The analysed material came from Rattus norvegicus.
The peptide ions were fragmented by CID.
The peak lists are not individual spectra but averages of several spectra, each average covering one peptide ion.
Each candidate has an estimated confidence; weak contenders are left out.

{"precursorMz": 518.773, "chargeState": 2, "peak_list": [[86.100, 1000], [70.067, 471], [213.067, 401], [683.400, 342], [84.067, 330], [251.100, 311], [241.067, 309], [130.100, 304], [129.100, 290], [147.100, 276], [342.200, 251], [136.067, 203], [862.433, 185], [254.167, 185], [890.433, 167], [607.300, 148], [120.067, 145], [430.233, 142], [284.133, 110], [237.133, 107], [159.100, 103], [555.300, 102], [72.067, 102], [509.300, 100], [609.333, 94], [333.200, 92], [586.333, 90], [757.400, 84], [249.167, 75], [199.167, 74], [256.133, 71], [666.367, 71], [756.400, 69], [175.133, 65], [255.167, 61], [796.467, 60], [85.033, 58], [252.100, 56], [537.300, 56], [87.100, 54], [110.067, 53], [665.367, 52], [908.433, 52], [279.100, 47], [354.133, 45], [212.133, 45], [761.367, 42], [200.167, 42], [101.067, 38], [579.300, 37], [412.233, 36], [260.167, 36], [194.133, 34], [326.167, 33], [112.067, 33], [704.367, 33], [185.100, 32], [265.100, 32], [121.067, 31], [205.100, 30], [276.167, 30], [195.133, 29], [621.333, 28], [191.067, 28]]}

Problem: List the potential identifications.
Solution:
1. C[Pyro-carbamidomethyl]PLPRPWK | very high

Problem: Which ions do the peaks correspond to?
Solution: y2 (333.200) | y3 (430.233) | y4 (586.333) | y5 (683.400) | y5(2+) (342.200) | y6 (796.467) | b2 (241.067) | b5 (607.300) | b6 (704.367) | b7 (890.433) | y1-H2O (129.100) | y3-H2O (412.233) | y5-NH3 (666.367) | a2 (213.067) | a5 (579.300) | a7 (862.433) | internal PRPW (537.300) | immonium P (70.067)

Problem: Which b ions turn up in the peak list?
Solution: b2, b5, b6 and b7.

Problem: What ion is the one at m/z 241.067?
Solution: The ion b2 gives the peak at m/z 241.067; it corresponds to the first 2 residues (CP), charge 1+.

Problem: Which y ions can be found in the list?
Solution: y2, y3, y4, y5 and y6.